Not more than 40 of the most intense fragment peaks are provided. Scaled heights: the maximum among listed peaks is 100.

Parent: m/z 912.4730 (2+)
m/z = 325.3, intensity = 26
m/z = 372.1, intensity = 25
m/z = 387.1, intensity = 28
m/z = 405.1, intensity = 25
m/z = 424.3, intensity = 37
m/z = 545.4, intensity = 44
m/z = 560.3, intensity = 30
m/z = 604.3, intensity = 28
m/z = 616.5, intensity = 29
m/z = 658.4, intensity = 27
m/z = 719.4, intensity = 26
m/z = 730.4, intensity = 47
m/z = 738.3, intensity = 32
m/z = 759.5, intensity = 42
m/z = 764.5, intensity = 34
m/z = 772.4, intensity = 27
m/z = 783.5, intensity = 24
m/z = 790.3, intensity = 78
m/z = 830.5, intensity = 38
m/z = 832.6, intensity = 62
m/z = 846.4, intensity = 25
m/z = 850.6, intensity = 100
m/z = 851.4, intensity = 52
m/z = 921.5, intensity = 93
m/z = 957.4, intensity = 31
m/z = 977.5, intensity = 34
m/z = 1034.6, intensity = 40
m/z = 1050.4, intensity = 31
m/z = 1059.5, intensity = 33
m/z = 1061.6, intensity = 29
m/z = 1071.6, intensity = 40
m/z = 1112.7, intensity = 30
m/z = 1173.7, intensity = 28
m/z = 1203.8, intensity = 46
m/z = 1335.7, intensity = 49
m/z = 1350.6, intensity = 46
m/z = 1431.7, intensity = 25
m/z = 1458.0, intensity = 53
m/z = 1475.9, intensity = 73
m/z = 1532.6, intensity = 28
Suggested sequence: FSNPSEQIASFAASIVR, 99%
Mods: none
Molecular formula: C81H126N22O26
Observed mass: 1822.931 Da
Order not fixed by the main ion series: F1-N3, P4-Q7, I15-R17
Assignments:
m/z = 325.3, intensity = 26, label = unknown
m/z = 372.1, intensity = 25, label = unknown
m/z = 387.1, intensity = 28, label = y(3)
m/z = 405.1, intensity = 25, label = unknown
m/z = 424.3, intensity = 37, label = unknown
m/z = 545.4, intensity = 44, label = y(5)
m/z = 560.3, intensity = 30, label = unknown
m/z = 604.3, intensity = 28, label = unknown
m/z = 616.5, intensity = 29, label = y(6)
m/z = 658.4, intensity = 27, label = unknown
m/z = 719.4, intensity = 26, label = unknown
m/z = 730.4, intensity = 47, label = unknown
m/z = 738.3, intensity = 32, label = y(14) 2+
m/z = 759.5, intensity = 42, label = unknown
m/z = 764.5, intensity = 34, label = unknown
m/z = 772.4, intensity = 27, label = b(7)-H2O
m/z = 783.5, intensity = 24, label = unknown
m/z = 790.3, intensity = 78, label = b(7)
m/z = 830.5, intensity = 38, label = unknown
m/z = 832.6, intensity = 62, label = unknown
m/z = 846.4, intensity = 25, label = unknown
m/z = 850.6, intensity = 100, label = y(8)
m/z = 851.4, intensity = 52, label = unknown
m/z = 921.5, intensity = 93, label = y(9)
m/z = 957.4, intensity = 31, label = unknown
m/z = 977.5, intensity = 34, label = unknown
m/z = 1034.6, intensity = 40, label = y(10)
m/z = 1050.4, intensity = 31, label = unknown
m/z = 1059.5, intensity = 33, label = unknown
m/z = 1061.6, intensity = 29, label = b(10)
m/z = 1071.6, intensity = 40, label = unknown
m/z = 1112.7, intensity = 30, label = unknown
m/z = 1173.7, intensity = 28, label = unknown
m/z = 1203.8, intensity = 46, label = unknown
m/z = 1335.7, intensity = 49, label = unknown
m/z = 1350.6, intensity = 46, label = b(13)
m/z = 1431.7, intensity = 25, label = unknown
m/z = 1458.0, intensity = 53, label = unknown
m/z = 1475.9, intensity = 73, label = y(14)
m/z = 1532.6, intensity = 28, label = b(15)-H2O

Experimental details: The material is from Leishmania donovani. Conditions of this sample: strain: HU3; material: promastigote cells; time: mid-logarithmic growth phase; medium: RPMI with 10% fetal bovine serum and hemin. Cleaved with trypsin. Data acquired on LTQ Orbitrap Velos. Low-resolution MS/MS; allow 0.5 m/z on fragment masses.